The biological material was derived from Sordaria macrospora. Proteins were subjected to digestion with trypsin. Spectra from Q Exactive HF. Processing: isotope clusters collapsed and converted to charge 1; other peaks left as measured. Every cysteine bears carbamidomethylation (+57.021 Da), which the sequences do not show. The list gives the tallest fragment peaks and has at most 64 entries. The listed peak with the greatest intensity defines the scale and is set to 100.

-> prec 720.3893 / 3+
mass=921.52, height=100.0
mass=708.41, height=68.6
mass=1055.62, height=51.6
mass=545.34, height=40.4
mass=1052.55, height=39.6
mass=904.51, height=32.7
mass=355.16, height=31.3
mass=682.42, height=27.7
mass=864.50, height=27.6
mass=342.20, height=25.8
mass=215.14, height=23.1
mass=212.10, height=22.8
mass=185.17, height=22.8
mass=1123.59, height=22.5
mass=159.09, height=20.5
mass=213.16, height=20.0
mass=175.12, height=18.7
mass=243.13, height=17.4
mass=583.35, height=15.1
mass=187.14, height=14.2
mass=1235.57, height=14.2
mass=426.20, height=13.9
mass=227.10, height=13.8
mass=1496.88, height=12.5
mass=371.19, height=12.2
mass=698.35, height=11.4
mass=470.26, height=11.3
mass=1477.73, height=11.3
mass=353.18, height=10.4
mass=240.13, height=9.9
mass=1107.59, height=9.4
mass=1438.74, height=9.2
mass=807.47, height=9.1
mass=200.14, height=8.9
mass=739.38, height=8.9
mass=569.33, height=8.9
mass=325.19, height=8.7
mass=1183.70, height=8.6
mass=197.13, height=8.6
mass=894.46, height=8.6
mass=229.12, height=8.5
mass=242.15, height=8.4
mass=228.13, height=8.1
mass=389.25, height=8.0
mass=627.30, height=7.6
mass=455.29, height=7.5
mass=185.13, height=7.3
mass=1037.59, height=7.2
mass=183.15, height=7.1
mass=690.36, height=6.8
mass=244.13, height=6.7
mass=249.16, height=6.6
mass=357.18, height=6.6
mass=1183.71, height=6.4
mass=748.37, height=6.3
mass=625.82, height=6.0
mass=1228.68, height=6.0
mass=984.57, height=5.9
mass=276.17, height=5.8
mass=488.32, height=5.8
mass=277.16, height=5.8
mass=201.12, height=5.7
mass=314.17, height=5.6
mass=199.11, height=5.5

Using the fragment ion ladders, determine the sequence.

Precursor at m/z 720.3893 and 3+, hence neutral mass 2158.146 Da.

Reading the y ions from the C-terminus, with water plus a proton (19.018) as the start:
y1 175.12: +156.10 = R
y2 276.17: +101.05 = T
y3 389.25: +113.08 = L/I
y4 488.32: +99.07 = V
y5 545.34: +57.02 = G
y6 708.41: +163.07 = Y
y7 807.47: +99.06 = V
y8 864.50: +57.03 = G
y9 921.52: +57.02 = G
y10 1052.55: +131.03 = M
y11 1123.59: +71.04 = A
Final y -> MH+: 1035.56 = a stretch that the mass alone does not identify

b series read N-terminus first; origin at a proton (1.007):
b2 213.16: +212.15 = perhaps L/I + V (order unknown)
b3 342.20: +129.04 = E
b4 455.29: +113.09 = L/I
b5 583.35: +128.06 = Q
b6 682.42: +99.07 = V

Given the precursor mass, the b ion at 682.42 and the y ion at 1123.59 break bonds that are 354.15 apart: a stretch that the mass alone does not identify

The steps fix <212.15>ELQV<354.15>AMGGVYGVLTR, where a mass stands for residues that they leave open. L is written for L/I.

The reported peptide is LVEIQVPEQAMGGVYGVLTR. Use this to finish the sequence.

212.15 = LV (calculated 212.152)
354.15 = PEQ (calculated 354.154)
Whole peptide: calculated 2158.146 Da, measured 2158.146.

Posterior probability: 0.99
Peak assignments: 175.12 y1 | 276.17 y2 | 389.25 y3 | 488.32 y4 | 545.34 y5 | 708.41 y6 | 807.47 y7 | 864.50 y8 | 921.52 y9 | 1052.55 y10 | 1123.59 y11 | 739.38 y14^2 | 213.16 b2 | 342.20 b3 | 455.29 b4 | 583.35 b5 | 682.42 b6 | 185.17 a2 | 187.14 internal-LT-CO | 197.13 internal-VP | 199.11 internal-PE-CO | 200.14 internal-QV-CO | 201.12 internal-VE-CO | 215.14 internal-LT | 227.10 internal-PE | 228.13 internal-QV | 229.12 internal-VE | 242.15 internal-IQ | 243.13 internal-EI | 325.19 internal-QVP | 353.18 internal-EIQ-H2O | 355.16 internal-PEQ | 371.19 internal-EIQ | 426.20 internal-PEQA | 470.26 internal-VEIQ